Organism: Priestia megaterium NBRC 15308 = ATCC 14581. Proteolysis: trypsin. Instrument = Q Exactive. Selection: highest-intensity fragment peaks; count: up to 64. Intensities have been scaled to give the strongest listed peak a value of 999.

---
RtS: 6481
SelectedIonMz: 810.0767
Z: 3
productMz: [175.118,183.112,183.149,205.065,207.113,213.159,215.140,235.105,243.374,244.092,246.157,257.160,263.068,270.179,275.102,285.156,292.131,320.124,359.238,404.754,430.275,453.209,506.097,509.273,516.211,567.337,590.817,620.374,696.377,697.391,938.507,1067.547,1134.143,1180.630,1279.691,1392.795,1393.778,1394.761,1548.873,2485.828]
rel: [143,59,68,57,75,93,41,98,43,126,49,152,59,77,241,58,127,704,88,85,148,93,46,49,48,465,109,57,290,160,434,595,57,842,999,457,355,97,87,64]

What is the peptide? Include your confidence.
DGFVM(ox)GEGAGVIVLEELEHALAR
P(correct): 99%

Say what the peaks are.
y1 = 175.118, internal M(ox)G = 205.065, internal VI = 213.159, internal GEG = 244.092, y2 = 246.157, internal GVI = 270.179, internal GAGV = 285.156, a3 = 292.131, b3 = 320.124, y3 = 359.238, y4 = 430.275, y5 = 567.337, y10^2 = 590.817, y6 = 696.377, y8 = 938.507, y9 = 1067.547, y10 = 1180.630, y11 = 1279.691, y12 = 1392.795, y14 = 1548.873

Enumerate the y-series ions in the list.
y1, y2, y3, y4, y5, y6, y8, y9, y10, y11, y12 and y14.